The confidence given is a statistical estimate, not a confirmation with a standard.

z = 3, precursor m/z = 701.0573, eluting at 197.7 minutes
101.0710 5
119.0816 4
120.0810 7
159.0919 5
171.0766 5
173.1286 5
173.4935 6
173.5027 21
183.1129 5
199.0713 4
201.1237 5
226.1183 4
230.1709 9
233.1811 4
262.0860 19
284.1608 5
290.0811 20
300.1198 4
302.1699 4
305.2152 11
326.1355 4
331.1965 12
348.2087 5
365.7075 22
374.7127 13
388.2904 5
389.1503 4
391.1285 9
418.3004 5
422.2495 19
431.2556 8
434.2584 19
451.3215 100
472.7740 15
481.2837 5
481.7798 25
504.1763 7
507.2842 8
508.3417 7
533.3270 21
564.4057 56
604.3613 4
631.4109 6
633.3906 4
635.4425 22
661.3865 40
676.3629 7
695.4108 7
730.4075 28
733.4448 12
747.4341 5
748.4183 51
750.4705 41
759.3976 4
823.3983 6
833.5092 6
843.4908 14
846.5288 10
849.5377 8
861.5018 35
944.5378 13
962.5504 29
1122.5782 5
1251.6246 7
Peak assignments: Imm-Q 101.0710 | tag ion 305.2152 | b1 418.3004 | y1 451.3215 | b2 533.3270 | b4 733.4448 | a5 833.5092 | b5-18 843.4908 | b5 861.5018 | b6-18 944.5378 | b6 962.5504
Best hit: (+304.21)-LDSLQTRQQM(+15.99)EK(+304.21), probability 0.98
Mods: a TMTpro tag on the N-terminus, oxidation on M10 and a TMTpro tag on K12
Molecular formula: C76[13C]14H155N21[15N]4O29S
Precursor error: +0.3 ppm
Cleavages seen: 6 of 11
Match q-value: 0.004
Source protein: A-kinase anchor protein 9 (Akap9, Q70FJ1)
Residues: 3262-3273
Protein's organism: Mus musculus
Measured neutral mass: 2100.150 Da
Order taken from the database: S3-L4, R7-E11

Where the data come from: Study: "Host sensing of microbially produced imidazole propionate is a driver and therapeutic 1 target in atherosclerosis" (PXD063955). Sample: Mus musculus. The digest was prepared with trypsin. Spectra were acquired by HCD fragmentation; the instrument was Orbitrap Fusion.